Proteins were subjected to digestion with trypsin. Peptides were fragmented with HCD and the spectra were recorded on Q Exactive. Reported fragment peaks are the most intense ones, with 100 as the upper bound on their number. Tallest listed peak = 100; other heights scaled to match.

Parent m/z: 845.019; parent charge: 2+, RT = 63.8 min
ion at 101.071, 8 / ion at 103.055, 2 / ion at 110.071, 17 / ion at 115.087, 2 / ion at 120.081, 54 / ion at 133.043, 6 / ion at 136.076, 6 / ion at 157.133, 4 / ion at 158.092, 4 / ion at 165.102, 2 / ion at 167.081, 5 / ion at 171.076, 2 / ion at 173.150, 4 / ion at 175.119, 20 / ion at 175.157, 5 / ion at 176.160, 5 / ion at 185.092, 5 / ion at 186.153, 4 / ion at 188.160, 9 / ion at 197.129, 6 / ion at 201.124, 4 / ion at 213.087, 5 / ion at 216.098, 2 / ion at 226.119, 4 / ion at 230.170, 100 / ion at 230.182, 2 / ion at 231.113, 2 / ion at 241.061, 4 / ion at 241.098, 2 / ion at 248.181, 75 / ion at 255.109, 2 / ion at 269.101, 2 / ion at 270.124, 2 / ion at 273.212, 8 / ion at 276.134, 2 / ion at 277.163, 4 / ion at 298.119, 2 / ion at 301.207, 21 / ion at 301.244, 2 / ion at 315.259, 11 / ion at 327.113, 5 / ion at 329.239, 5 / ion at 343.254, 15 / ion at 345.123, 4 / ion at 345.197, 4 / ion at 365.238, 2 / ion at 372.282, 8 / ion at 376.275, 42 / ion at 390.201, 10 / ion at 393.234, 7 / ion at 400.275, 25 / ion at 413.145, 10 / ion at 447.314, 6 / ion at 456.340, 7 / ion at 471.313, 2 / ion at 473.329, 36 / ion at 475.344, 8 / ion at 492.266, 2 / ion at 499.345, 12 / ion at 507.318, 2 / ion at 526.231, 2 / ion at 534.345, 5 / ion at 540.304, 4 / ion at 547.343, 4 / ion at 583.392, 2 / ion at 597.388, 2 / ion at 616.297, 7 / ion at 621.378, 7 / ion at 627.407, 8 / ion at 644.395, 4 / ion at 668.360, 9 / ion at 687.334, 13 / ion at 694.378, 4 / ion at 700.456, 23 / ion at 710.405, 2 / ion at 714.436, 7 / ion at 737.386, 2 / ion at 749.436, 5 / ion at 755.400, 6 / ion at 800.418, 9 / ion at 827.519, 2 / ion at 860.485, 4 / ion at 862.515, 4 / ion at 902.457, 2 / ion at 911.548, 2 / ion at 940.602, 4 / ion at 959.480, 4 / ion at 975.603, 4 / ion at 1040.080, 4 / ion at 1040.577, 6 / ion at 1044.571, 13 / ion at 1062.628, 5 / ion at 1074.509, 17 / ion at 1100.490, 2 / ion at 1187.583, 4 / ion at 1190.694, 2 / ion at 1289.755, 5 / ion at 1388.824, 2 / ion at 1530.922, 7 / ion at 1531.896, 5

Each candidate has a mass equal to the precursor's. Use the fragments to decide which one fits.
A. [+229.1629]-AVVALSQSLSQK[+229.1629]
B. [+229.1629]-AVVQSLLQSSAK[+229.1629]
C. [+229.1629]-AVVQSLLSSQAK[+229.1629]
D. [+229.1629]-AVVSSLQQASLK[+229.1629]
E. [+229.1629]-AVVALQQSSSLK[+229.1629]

Answer B: [+229.1629]-AVVQSLLQSSAK[+229.1629].

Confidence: very strong, 99%
Peak assignments: {"376.275": "y1", "447.314": "y2", "534.345": "y3", "621.378": "y4", "749.436": "y5", "862.515": "y6", "975.603": "y7", "1062.628": "y8", "1190.694": "y9", "1289.755": "y10", "1388.824": "y11", "301.207": "b1", "400.275": "b2", "499.345": "b3", "627.407": "b4", "714.436": "b5", "827.519": "b6", "940.602": "b7", "273.212": "a1", "372.282": "a2", "101.071": "imm Q", "230.170": "tag ion"}